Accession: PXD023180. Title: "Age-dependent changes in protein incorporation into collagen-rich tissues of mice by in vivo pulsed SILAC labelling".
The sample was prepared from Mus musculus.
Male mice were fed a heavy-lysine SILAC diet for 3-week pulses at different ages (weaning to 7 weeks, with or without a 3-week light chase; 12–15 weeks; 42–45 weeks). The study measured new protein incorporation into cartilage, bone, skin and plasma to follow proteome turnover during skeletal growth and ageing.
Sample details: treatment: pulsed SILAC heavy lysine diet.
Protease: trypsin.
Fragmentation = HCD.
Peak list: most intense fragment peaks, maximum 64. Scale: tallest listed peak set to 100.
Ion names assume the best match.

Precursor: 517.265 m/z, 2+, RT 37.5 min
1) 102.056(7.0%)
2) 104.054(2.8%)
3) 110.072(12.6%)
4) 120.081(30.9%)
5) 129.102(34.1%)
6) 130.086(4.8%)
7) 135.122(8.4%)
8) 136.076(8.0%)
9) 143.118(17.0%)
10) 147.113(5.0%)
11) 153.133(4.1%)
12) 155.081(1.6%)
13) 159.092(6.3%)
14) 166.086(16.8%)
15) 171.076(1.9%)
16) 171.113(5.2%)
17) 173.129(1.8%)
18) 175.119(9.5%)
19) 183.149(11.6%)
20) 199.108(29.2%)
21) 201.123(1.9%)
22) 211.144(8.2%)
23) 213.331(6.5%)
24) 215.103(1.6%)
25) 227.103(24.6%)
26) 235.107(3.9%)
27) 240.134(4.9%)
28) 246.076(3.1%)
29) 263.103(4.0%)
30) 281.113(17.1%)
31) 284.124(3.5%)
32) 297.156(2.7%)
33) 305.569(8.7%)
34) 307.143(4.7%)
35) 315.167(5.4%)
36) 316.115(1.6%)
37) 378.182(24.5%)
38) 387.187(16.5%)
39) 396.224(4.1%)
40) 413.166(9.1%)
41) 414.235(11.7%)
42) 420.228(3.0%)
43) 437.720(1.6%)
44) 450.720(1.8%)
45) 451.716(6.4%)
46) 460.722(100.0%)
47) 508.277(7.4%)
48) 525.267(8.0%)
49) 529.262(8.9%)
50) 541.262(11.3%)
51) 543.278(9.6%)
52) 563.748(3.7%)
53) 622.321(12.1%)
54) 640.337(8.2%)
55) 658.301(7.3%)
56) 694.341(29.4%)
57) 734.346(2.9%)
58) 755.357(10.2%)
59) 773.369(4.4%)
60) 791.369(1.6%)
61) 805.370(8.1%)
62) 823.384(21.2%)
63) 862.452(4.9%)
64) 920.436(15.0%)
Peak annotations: y1 at 166.086 | y2 at 281.113 | y4 at 508.277 | y6 at 694.341 | y7 at 823.384 | y8 at 920.436 | y8++ at 460.722 | b2 at 211.144 | y2-H2O at 263.103 | y7-H2O at 805.370 | y8-H2O++ at 451.716 | a2 at 183.149 | internal PE-CO at 199.108 | internal VD at 215.103 | internal PE at 227.103 | internal PEG at 284.124 | internal GEK-H2O at 297.156 | internal GEK at 315.167 | internal EGE at 316.115 | internal PEGE at 413.166 | internal GEKV at 414.235 | internal PEGEK at 541.262 | E immonium at 102.056 | F immonium at 120.081
Peptide candidates:
1) IPEGEKVDF	secure, 99%
PTMs: none
Elemental formula: C47H72N10O16
Theoretical neutral mass: 1032.5128 Da
Share of listed intensity explained: 57%
Protein: Troponin T, fast skeletal muscle (Tnnt3, Q9QZ47)
Protein positions: 62-70
Organism: Mus musculus
Observed mass: 1032.515 Da
Specificity: one end was not made by the enzyme